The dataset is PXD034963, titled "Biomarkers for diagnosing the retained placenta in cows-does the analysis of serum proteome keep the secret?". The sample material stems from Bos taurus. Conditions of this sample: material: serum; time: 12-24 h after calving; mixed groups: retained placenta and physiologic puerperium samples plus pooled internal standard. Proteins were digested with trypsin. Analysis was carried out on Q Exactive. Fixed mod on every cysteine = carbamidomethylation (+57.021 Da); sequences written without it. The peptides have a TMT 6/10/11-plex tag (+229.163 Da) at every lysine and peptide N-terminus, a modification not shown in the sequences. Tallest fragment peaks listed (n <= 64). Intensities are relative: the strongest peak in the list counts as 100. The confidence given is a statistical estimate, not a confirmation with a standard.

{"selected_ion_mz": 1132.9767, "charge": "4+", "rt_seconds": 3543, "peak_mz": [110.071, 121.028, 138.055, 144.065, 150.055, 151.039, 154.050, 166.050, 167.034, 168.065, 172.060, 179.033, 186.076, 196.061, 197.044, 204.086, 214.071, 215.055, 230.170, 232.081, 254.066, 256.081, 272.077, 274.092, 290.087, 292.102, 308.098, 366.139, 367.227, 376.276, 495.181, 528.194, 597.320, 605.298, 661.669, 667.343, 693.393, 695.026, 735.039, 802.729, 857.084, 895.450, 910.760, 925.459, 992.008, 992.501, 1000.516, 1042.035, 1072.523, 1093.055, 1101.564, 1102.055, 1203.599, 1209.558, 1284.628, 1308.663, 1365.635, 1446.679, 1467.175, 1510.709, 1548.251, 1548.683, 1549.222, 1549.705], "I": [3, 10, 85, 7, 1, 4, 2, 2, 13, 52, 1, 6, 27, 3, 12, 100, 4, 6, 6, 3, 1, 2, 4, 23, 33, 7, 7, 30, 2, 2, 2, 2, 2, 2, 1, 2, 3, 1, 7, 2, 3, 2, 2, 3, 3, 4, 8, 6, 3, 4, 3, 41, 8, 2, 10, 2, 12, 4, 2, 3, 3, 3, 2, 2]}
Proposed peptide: HTEQAEFHVSDN(+2527.86)K with an M+1 precursor - 90%
PTMs: an N-glycan of composition HexNAc4Hex5NeuAc1NeuGc2 on N12; Chemical formula: C176[13C]8H289N29[15N]2O99; Theoretical neutral mass: 4526.8742 Da; Backbone bonds with an ion: 8 of 12; Neutral mass: 4527.878 Da (M+1 peak); Order not fixed by the main ion series: T2-E3, Q4-E6, S10-D11
Interpreted peaks:
376.28  y1
367.23  b1
597.32  b3
925.46  b6
1072.52  b7
605.30  b8^2
1308.66  b9
1510.71  b11
138.06  ox HexNAc fragment
144.07  ox HexNAc fragment
168.07  ox HexNAc-2H2O
186.08  ox HexNAc-H2O
204.09  ox HexNAc
274.09  ox NeuAc-H2O
290.09  ox NeuGc-H2O
292.10  ox NeuAc
308.10  ox NeuGc
366.14  ox HexHexNAc
528.19  ox Hex2HexNAc
667.34  Y0^3
735.04  Y1^3
802.73  Y2^3
910.76  Y4^3
1000.52  Y0^2
1102.06  Y1^2
1203.60  Y2^2
1284.63  Y3^2
1365.64  Y4^2
1446.68  Y5^2
110.07  imm(H)
230.17  whole tag